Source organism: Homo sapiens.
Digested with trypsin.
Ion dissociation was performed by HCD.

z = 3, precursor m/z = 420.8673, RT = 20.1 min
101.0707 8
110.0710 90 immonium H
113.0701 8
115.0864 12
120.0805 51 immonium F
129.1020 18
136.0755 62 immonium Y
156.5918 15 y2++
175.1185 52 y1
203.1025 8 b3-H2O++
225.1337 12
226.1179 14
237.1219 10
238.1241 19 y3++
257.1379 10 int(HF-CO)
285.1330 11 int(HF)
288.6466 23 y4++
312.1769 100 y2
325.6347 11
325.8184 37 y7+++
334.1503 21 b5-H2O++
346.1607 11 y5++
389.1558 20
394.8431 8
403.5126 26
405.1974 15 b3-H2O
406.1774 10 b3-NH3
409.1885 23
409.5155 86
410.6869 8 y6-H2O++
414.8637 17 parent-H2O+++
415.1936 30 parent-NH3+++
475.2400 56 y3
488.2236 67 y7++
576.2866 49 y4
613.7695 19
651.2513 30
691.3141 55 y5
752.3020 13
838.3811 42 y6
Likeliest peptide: Q(+0.98)RHFDTYHR
Confidence in the match: 90%
Other contenders: QR(+0.98)HFDTYHR, 5%
Calculated monoisotopic mass: 1259.5796 Da
Bonds covered: 7 of 8
From protein: Plakophilin-2 (PKP2, Q99959)
Taxon: Homo sapiens
Measured neutral mass: 1259.580 Da
Order taken from the database: Q1-R2